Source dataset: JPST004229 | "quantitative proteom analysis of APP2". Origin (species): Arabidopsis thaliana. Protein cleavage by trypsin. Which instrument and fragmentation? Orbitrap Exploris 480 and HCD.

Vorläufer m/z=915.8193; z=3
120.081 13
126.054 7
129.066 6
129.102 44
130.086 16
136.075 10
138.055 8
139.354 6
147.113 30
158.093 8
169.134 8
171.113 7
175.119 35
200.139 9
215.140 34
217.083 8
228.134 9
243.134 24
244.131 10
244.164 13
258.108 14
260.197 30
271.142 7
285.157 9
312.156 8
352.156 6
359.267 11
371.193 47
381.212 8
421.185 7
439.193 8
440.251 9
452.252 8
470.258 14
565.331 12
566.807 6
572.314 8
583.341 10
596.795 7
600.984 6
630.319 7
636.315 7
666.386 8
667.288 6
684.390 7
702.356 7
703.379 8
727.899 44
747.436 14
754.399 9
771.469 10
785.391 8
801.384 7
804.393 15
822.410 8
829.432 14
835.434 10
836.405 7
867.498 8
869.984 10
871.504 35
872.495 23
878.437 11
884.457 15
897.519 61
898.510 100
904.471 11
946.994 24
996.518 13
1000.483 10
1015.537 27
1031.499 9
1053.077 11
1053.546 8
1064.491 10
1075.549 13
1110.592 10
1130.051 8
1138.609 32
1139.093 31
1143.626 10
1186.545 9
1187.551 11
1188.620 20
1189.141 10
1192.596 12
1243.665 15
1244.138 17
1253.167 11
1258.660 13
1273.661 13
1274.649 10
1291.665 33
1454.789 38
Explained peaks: 147.11 y1 +K, 260.20 y2 +I, 359.27 y3 +V, 771.47 y7, 1015.54 y9 +DE, 1143.63 y10 +K, 572.31 y10 2+, 1258.66 y11 +D, 1454.79 y13 +PV, 727.90 y13 2+, 946.99 y17 2+, 996.52 y18 2+ +V, 1053.08 y19 2+ +L, 1138.61 y21 2+ +GN, 243.13 b2 +LE, 371.19 b3 +Q, 470.26 b4 +V, 754.40 b7 +GNL, 1192.60 b11, 596.80 b11 2+, 1291.67 b12 +V, 129.10 y1-H2O, 130.09 y1-NH3, 1243.67 y23-NH3 2+, 452.25 b4-H2O, 1273.66 b12-H2O, 1274.65 b12-NH3, 215.14 a2, 271.14 internal-VGN, 285.16 internal-QVG, 312.16 internal-PVD, 439.19 internal-VHDS, 440.25 internal-PVDK
Best hit: LEQVGNLVHDSVPVDKDEANNLVIK
Probability correct: 99%
Chemical formula: C119H197N33O41; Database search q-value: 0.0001; Order taken from the database: L1-E2, G5-N6, H9-S11, P13-V14, D17-E18, A19-L22